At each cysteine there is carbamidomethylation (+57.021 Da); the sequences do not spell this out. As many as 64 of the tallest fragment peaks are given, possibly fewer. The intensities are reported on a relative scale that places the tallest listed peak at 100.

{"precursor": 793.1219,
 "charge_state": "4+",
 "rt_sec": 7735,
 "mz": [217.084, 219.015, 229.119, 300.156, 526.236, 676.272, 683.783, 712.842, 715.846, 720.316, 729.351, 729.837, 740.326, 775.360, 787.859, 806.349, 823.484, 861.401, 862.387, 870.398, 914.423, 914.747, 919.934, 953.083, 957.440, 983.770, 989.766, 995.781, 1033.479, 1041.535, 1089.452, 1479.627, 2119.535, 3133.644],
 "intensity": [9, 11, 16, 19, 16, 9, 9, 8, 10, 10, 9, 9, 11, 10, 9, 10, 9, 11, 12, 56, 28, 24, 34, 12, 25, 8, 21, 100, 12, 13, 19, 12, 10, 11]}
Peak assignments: 729.351 = y6; 914.423 = y8; 683.783 = y12++; 1479.627 = y13; 740.326 = y13++; 870.398 = y15++; 919.934 = y16++; 957.440 = y24+++; 995.781 = y25+++; 1033.479 = y26+++; 775.360 = y26++++; 300.156 = b3; 1089.452 = b9; 715.846 = b12++; 787.859 = y14-H2O++; 861.401 = y15-H2O++; 229.119 = int. LD
Assignment: ALDEEMERDNKVFILGEEVGQYQGAYK with a potassium ion in place of a proton (+37.956 Da); the site is not settled
Confidence in the match: about even, 40%
Neutral mass: 3168.458 Da

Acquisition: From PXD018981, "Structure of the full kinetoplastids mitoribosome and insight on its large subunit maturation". The study's record names Leishmania tarentolae and Trypanosoma cruzi cruzi. Protein digestion was performed with trypsin. The mass spectrometer was Q Exactive.